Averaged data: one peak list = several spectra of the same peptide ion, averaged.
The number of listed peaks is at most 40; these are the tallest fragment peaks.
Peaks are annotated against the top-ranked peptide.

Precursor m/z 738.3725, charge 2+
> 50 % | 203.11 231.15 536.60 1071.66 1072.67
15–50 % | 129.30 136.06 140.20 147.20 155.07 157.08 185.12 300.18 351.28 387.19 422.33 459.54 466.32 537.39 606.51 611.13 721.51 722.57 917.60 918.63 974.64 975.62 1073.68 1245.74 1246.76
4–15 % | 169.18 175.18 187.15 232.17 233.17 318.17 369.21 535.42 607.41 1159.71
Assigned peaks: y(1) at 147.20; y(3) at 351.28; y(4) at 422.33; y(5) at 535.42; y(6) at 606.51; y(7) at 721.51; y(9) at 917.60; y(9)^2 at 459.54; y(10) at 974.64; y(11) at 1071.66; y(11)^2 at 536.60; y(13) at 1245.74; b(2) at 231.15; b(3) at 318.17; b(3)-H2O at 300.18; b(4)-H2O at 387.19; a(2) at 203.11; y(6) isotope at 607.41; y(7) isotope at 722.57; y(9) isotope at 918.63; y(10) isotope at 975.62; y(13) isotope at 1246.76
Interpretation: TESSPGPVDALAGFK [99%]
PTMs: none | Elemental formula: C65H102N16O23 | Order not fixed by the main ion series: T1-E2, P7-V8, G13-F14

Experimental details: Species sampled: Zea mays. Ion dissociation was performed by HCD. Expect fragment mass errors of up to 0.5 m/z.